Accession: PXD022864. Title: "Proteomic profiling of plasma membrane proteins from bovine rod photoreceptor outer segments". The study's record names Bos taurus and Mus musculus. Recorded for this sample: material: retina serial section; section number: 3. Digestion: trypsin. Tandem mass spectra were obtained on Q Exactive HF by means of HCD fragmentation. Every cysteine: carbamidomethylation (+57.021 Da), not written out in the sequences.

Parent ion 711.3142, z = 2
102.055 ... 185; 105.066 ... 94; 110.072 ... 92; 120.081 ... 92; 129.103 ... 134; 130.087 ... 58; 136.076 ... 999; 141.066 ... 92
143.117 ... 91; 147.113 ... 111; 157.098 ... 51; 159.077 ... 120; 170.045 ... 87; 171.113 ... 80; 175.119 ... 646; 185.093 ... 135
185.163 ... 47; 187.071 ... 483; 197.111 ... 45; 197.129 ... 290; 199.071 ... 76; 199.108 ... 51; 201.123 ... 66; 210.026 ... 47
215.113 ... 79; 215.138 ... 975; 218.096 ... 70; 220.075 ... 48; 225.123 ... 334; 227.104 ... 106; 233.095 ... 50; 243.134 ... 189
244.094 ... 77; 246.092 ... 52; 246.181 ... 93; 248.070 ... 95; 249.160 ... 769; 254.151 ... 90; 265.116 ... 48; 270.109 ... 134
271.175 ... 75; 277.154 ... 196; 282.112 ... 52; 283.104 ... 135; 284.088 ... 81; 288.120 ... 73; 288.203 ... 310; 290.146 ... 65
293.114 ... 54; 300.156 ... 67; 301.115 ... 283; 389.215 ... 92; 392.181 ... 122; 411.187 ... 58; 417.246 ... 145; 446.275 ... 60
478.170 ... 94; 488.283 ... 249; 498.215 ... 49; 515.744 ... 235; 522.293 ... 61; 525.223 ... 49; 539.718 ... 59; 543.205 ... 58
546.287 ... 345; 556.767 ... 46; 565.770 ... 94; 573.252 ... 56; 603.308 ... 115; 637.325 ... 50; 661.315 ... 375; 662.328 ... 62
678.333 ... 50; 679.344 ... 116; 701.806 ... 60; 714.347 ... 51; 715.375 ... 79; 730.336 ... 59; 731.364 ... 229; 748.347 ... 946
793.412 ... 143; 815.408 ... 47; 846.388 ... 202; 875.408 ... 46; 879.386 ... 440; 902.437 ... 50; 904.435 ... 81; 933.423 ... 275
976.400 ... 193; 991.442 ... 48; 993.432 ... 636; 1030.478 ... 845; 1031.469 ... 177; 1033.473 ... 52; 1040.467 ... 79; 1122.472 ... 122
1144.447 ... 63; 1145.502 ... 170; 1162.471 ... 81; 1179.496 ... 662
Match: ELGENMSDEELR, very high, 99%
Modifications: none
Monoisotopic mass: 1420.6140 Da
Mass error: -0.1 ppm
Intensity explained: 42%
Backbone bonds with an ion: 10 of 11
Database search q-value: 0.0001
Precursor neutral mass: 1420.614 Da
Order not fixed by the main ion series: E1-L2
Matched peaks:
102.055	a1
175.119	y1
215.138	a2
225.123	b2-H2O
243.134	b2
271.175	y2-NH3
283.104	int. GEN-H2O
288.203	y2
300.156	b3
301.115	int. GEN
411.187	b4-H2O
417.246	y3
546.287	y4
661.315	y5
730.336	y6-H2O
748.347	y6
879.386	y7
976.400	y8-NH3
993.432	y8
1122.472	y9
1162.471	y10-NH3
1179.496	y10
Apparently also in the isolation window: YLDPSDQDVVDR, charge 2, m/z 711.33; its peaks: b2 277.154, y2 290.146, y3 389.215, b3 392.181, y4 488.283, y5 603.308, y6 731.364, y8 933.423, y9 1030.478, y10 1145.502